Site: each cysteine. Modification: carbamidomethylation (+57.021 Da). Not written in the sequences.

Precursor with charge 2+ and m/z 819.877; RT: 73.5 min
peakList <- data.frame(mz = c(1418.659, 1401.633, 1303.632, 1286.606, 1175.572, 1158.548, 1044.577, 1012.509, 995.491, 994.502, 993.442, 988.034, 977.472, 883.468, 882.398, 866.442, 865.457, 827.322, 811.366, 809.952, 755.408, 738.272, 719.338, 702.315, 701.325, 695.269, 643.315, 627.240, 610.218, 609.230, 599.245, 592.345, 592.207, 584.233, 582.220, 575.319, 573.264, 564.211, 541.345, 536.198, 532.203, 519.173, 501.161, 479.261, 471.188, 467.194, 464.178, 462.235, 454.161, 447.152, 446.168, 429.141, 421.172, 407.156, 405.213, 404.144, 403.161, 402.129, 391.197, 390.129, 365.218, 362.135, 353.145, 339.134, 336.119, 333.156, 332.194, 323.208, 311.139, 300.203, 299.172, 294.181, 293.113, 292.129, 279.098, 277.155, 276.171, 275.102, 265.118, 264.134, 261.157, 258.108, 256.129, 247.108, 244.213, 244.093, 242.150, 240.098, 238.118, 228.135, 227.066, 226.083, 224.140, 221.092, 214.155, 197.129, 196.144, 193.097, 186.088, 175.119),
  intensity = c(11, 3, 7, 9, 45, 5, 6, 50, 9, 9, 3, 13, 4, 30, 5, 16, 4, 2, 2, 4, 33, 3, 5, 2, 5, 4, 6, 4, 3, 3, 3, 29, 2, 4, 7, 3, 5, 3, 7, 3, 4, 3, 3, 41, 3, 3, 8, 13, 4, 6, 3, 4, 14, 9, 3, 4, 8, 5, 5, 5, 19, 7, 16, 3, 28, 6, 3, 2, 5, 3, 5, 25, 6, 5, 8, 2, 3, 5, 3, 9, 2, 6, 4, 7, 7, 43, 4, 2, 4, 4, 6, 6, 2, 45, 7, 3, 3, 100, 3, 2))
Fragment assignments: 294.181 [y2 +FK] | 365.218 [y3 +A] | 479.261 [y4 +N] | 592.345 [y5 +L] | 755.408 [y6 +Y] | 883.468 [y7 +Q] | 1012.509 [y8 +E] | 1175.572 [y9 +Y] | 1303.632 [y10 +Q] | 1418.659 [y11 +D] | 221.092 [b2 +GY] | 336.119 [b3 +D] | 464.178 [b4 +Q] | 627.240 [b5 +Y] | 276.171 [y2-H2O] | 277.155 [y2-NH3] | 462.235 [y4-NH3] | 575.319 [y5-NH3] | 866.442 [y7-NH3] | 994.502 [y8-H2O] | 995.491 [y8-NH3] | 1158.548 [y9-NH3] | 1286.606 [y10-NH3] | 643.315 [y10-H2O++] | 1401.633 [y11-NH3] | 701.325 [y11-NH3++] | 446.168 [b4-H2O] | 447.152 [b4-NH3] | 609.230 [b5-H2O] | 610.218 [b5-NH3] | 738.272 [b6-H2O] | 193.097 [a2] | 599.245 [a5] | 811.366 [precursor-NH3++] | 186.088 [int(NA)] | 228.135 [int(LN)] | 240.098 [int(EQ-H2O)] | 244.093 [int(DQ)] | 258.108 [int(EQ)] | 264.134 [int(QY-CO)] | 265.118 [int(YE-CO)] | 275.102 [int(YE-H2O)] | 279.098 [int(YD)] | 292.129 [int(QY)] | 293.113 [int(YE)] | 299.172 [int(LNA)] | 333.156 [int(NAF)] | 391.197 [int(YLN)] | 403.161 [int(QYE-H2O)] | 405.213 [int(QYL)] | 407.156 [int(YDQ)] | 421.172 [int(QYE)] | 536.198 [int(DQYE)] | 584.233 [int(YEQY)]
Best hit: GYDQYEQYLNAFK
Reliability: 0.99
Chemical formula: C76H103N17O24
Intensity explained: 78%
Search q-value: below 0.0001
Order not fixed by the main ion series: G1-Y2, F12-K13

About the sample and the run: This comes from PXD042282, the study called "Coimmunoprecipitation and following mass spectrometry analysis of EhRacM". The biological source of the sample is Entamoeba histolytica HM-1:IMSS. Sample details: strain: HM-1:IMSS; material: trophozoites; genotype: HA-EhRacM overexpression; treatment: DSP crosslinking; medium: BIS medium; extract: anti-HA co-immunoprecipitation eluate. The protease used was trypsin. Measurements were performed with Orbitrap Fusion Lumos as the instrument.